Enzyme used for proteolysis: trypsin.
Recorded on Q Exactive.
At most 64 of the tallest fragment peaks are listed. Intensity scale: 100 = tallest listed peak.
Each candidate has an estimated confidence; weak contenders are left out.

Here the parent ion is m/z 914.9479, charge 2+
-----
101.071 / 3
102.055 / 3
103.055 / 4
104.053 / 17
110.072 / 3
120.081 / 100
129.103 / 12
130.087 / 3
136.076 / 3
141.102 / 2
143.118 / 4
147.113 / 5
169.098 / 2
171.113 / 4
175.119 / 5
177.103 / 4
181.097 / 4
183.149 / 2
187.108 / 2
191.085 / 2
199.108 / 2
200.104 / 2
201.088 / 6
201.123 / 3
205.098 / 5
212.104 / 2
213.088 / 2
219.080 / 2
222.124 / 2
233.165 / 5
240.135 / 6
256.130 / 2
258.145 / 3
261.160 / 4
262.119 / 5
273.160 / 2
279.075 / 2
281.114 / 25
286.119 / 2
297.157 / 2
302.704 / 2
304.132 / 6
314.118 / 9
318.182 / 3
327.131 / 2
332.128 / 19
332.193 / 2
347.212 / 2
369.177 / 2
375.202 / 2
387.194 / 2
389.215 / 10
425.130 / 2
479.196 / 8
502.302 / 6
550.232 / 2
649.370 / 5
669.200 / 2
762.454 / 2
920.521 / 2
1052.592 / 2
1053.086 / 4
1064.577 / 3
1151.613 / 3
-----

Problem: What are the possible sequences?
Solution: [Acetyl]-ASMFAQSGSGTLFLGGQK, firm

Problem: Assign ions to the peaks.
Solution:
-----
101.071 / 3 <immonium Q>
102.055 / 3 <?>
103.055 / 4 <?>
104.053 / 17 <immonium M>
110.072 / 3 <?>
120.081 / 100 <immonium F>
129.103 / 12 <y1-H2O>
130.087 / 3 <y1-NH3>
136.076 / 3 <?>
141.102 / 2 <?>
143.118 / 4 <internal LG-CO>
147.113 / 5 <y1>
169.098 / 2 <?>
171.113 / 4 <internal LG>
175.119 / 5 <?>
177.103 / 4 <?>
181.097 / 4 <?>
183.149 / 2 <?>
187.108 / 2 <?>
191.085 / 2 <internal SM-CO>
199.108 / 2 <?>
200.104 / 2 <internal AQ>
201.088 / 6 <b2>
201.123 / 3 <?>
205.098 / 5 <?>
212.104 / 2 <?>
213.088 / 2 <?>
219.080 / 2 <internal SM>
222.124 / 2 <?>
233.165 / 5 <internal LF-CO>
240.135 / 6 <?>
256.130 / 2 <?>
258.145 / 3 <y2-NH3>
261.160 / 4 <internal LF>
262.119 / 5 <?>
273.160 / 2 <?>
279.075 / 2 <?>
281.114 / 25 <?>
286.119 / 2 <?>
297.157 / 2 <?>
302.704 / 2 <?>
304.132 / 6 <a3>
314.118 / 9 <b3-H2O>
318.182 / 3 <internal FLG>
327.131 / 2 <?>
332.128 / 19 <b3>
332.193 / 2 <y3>
347.212 / 2 <?>
369.177 / 2 <?>
375.202 / 2 <internal FLGG>
387.194 / 2 <?>
389.215 / 10 <y4>
425.130 / 2 <?>
479.196 / 8 <b4>
502.302 / 6 <y5>
550.232 / 2 <b5>
649.370 / 5 <y6>
669.200 / 2 <?>
762.454 / 2 <y7>
920.521 / 2 <y9>
1052.592 / 2 <?>
1053.086 / 4 <?>
1064.577 / 3 <y11>
1151.613 / 3 <y12>
-----

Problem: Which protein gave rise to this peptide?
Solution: T-complex protein 1 subunit alpha (NCU04448, Q7RWB8), residues 2 to 19.

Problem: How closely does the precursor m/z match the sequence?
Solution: The mass error is -0.7 ppm, as the calculated m/z is 914.9485.

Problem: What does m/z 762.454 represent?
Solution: m/z 762.454 corresponds to y7, i.e. the last 7 residues (LFLGGQK), charge 1+.

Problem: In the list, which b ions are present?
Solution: b2, b3, b4 and b5.